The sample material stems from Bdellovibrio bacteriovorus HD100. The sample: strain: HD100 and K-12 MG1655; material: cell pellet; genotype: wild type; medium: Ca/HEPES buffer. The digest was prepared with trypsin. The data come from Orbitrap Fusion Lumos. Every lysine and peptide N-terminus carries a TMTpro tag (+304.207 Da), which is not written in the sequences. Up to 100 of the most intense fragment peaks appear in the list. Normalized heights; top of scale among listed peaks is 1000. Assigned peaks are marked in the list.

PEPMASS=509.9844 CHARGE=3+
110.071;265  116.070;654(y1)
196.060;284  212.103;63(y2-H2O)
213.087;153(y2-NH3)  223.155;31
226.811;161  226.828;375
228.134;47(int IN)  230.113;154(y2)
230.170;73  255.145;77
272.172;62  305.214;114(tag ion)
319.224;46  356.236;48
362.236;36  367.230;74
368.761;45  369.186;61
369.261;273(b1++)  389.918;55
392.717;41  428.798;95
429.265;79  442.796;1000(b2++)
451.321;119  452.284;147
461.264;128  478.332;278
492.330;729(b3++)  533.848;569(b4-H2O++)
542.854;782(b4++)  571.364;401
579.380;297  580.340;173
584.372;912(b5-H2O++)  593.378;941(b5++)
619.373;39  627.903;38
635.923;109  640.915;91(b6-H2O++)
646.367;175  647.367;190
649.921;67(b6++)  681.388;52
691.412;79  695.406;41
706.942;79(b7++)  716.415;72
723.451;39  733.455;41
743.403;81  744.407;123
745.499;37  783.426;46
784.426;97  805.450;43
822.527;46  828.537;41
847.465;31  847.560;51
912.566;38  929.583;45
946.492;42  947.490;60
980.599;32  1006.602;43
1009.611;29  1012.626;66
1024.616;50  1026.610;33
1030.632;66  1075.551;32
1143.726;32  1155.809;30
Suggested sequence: KFVTTINP (0.99)
Molecular formula: C59[13C]14H120N12[15N]4O18
Calculated monoisotopic mass: 1526.9318 Da
Mass error: -0.3 ppm
Intensity explained: 55%
Backbone bonds with an ion: 7 of 7
From protein: Branched-chain amino acid ABC transporter, amino acid-binding protein (Bd3385, Q6MHZ9)
Position in protein: 366-373
Taxon: Bdellovibrio bacteriovorus
Order not shown by the fragments: none
Apparently also in the isolation window: FQYHLFNPR, charge 3, m/z 509.28; its peaks: 272.172: y2, 580.340: b2, 646.367: y5, 743.403: b3, 783.426: y6, 946.492: y7